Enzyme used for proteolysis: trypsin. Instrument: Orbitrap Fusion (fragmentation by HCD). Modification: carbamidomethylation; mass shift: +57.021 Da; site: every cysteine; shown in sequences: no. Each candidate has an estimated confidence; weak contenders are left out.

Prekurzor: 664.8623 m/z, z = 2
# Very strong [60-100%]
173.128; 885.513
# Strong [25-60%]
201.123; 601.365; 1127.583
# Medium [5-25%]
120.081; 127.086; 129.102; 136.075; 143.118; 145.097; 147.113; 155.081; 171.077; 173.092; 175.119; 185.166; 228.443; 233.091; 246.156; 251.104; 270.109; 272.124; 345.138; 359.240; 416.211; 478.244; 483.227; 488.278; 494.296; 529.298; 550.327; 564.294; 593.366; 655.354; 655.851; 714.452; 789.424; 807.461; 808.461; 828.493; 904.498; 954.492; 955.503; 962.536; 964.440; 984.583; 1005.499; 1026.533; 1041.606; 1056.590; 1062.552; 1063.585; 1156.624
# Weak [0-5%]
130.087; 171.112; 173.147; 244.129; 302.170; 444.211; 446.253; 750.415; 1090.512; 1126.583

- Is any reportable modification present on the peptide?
  No.

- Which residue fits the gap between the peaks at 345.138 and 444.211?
  The gap equals 99.073 and corresponds to valine (V), which has a residue mass of 99.068.

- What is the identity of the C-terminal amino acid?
  R, arginine.

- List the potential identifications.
  ATDGVGNILELAR
Match probability: 0.99

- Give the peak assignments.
  145.10 = a2, 155.08 = b2-H2O, 173.09 = b2, 175.12 = y1, 246.16 = y2, 270.11 = b3-H2O, 272.12 = int(DGV), 345.14 = b4, 359.24 = y3, 416.21 = a5, 444.21 = b5, 488.28 = y4, 601.37 = y5, 655.85 = p-H2O^2+, 714.45 = y6, 828.49 = y7, 885.51 = y8, 984.58 = y9, 1041.61 = y10, 1156.62 = y11
Further peaks fit a co-eluting peptide: TVTAM(ox)DVVYALK, charge 2, m/z 663.85; its peaks: 147.11 = y1, 201.12 = b2, 302.17 = b3, 494.30 = y4, 593.37 = y5, 807.46 = y7, 954.49 = y8, 1126.58 = y10